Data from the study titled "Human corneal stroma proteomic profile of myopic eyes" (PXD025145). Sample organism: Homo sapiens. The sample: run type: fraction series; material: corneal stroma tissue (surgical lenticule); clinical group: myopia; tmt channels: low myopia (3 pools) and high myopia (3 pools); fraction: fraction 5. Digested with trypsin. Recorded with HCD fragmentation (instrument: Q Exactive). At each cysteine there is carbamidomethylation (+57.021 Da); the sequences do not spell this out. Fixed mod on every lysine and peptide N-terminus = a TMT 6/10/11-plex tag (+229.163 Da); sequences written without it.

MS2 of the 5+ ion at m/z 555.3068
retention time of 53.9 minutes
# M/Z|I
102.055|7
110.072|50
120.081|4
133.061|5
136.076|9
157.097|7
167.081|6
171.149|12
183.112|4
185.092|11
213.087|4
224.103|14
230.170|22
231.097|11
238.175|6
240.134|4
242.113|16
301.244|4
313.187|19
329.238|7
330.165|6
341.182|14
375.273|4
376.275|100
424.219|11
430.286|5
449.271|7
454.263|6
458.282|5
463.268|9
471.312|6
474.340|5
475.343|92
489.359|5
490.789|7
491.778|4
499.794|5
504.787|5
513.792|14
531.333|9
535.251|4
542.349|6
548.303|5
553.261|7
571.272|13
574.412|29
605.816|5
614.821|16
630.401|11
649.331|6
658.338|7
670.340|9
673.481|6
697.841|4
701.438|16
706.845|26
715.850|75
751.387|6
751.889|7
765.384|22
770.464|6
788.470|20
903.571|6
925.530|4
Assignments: 376.275 [y1 +K]; 475.343 [y2 +V]; 238.175 [y2^2]; 574.412 [y3 +V]; 673.481 [y4 +V]; 903.571 [y6 +TE]; 329.238 [b1 +V]; 430.286 [b2 +T]; 531.333 [b3 +T]; 630.401 [b4 +V]; 701.438 [b5 +A]; 788.470 [b6 +S]; 925.530 [b7 +H]; 463.268 [b7^2]; 513.792 [b8^2 +T]; 614.821 [b10^2 +SD]; 658.338 [b11^2 +S]; 715.850 [b12^2 +D]; 765.384 [b13^2 +V]; 770.464 [b6-H2O]; 454.263 [b7-H2O^2]; 504.787 [b8-H2O^2]; 548.303 [b9-H2O^2]; 605.816 [b10-H2O^2]; 649.331 [b11-H2O^2]; 706.845 [b12-H2O^2]; 301.244 [a1]; 157.097 [internal-GV]; 167.081 [internal-PS-H2O]; 185.092 [internal-PS]; 213.087 [internal-TE-H2O]; 224.103 [internal-PSG-H2O]; 231.097 [internal-TE]; 242.113 [internal-PSG]; 330.165 [internal-VTE]; 341.182 [internal-VPSG]; 571.272 [internal-PSGVTE]; 102.055 [E immonium]; 110.072 [H immonium]; 230.170 [tag ion]
Likeliest peptide: VTTVASHTSDSDVPSGVTEVVVK
ID confidence: 0.99
Mods: only the fixed ones
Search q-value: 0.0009
Organism: Homo sapiens
Stretches of unproven order: S9-D10, P14-V17, T18-E19